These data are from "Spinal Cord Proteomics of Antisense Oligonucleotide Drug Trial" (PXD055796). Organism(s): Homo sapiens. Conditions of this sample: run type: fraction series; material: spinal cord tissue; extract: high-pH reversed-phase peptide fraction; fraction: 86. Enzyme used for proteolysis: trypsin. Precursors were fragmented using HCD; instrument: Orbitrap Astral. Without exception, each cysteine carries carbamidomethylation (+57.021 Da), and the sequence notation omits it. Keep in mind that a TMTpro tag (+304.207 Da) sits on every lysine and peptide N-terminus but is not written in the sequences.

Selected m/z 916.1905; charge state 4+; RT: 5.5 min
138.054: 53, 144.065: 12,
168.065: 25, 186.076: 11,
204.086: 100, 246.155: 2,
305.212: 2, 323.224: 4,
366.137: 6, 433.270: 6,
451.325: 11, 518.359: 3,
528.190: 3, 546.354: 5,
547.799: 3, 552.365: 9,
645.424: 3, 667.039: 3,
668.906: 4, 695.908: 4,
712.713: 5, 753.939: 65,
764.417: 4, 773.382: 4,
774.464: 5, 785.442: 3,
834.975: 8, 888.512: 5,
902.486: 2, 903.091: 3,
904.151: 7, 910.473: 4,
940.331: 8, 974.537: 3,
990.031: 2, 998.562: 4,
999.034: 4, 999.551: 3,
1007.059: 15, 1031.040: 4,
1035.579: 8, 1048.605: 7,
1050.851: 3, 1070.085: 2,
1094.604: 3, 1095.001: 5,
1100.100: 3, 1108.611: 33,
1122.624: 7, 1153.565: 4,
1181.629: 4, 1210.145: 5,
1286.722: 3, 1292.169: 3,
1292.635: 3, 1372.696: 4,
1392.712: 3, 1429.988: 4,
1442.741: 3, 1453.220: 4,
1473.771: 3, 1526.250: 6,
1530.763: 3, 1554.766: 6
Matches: unidentified